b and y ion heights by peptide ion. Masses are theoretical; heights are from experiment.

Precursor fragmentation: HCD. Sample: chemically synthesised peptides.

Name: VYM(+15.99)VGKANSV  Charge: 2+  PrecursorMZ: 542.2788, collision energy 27
118.0863 3 (y1); 205.1183 16 (y2); 263.1390 38 (b2)
410.1744 44 (b3); 411.2129 22 (y8++); 483.7393 6 (b9++)
492.7446 50 (y9++); 509.2428 6 (b4); 518.2933 6 (y5)
575.3148 62 (y6); 674.3832 66 (y7); 765.3964 3 (b7)
821.4186 100 (y8); 879.4393 9 (b8); 966.4713 6 (b9)
984.4819 12 (y9)

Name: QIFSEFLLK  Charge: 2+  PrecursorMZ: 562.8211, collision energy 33
147.1128 30 (y1); 242.1499 12 (b2); 260.1969 35 (y2)
373.2809 17 (y3); 389.2183 2 (b3); 442.2498 6 (y7++)
520.3494 26 (y4); 649.3920 26 (y5); 736.4240 88 (y6)
883.4924 100 (y7); 978.5295 1 (b8); 996.5764 6 (y8)

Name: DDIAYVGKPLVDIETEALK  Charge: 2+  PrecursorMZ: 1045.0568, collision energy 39
147.1128 16 (y1); 231.0612 15 (b2); 260.1969 11 (y2)
331.2340 11 (y3); 344.1452 100 (b3); 415.1823 70 (b4)
460.2766 6 (y4); 561.3243 11 (y5); 578.2457 13 (b5)
677.3141 3 (b6); 690.3668 8 (y6); 803.4509 8 (y7)
918.4778 7 (y8); 959.4833 1 (b9); 1017.5463 5 (y9)
1130.6304 2 (y10); 1227.6831 13 (y11); 1286.6627 3 (b12)
1412.7996 2 (y13)

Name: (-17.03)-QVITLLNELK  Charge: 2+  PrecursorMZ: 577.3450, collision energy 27
147.1128 10 (y1); 211.1077 2 (b2); 260.1969 8 (y2)
324.1918 20 (b3); 365.2289 1 (y6++); 389.2395 4 (y3)
415.7527 12 (y7++); 425.2395 46 (b4); 472.2948 9 (y8++)
503.2824 40 (y4); 538.3235 12 (b5); 616.3665 100 (y5)
651.4076 4 (b6); 729.4505 61 (y6); 830.4982 80 (y7)
894.4931 5 (b8); 943.5823 4 (y8)

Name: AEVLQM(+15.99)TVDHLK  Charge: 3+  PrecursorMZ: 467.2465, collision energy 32
147.1128 16 (y1); 201.0870 100 (b2); 260.1969 15 (y2)
300.1554 19 (b3); 356.7030 2 (y6++); 397.2558 29 (y3)
413.2395 4 (b4); 430.2207 3 (y7++); 494.2500 13 (y8++)
512.2827 30 (y4); 541.2980 2 (b5); 550.7921 22 (y9++)
600.3263 8 (y10++); 611.3511 18 (y5); 712.3988 35 (y6)
859.4342 32 (y7); 888.4495 3 (b8); 987.4928 13 (y8)
1100.5769 4 (y9)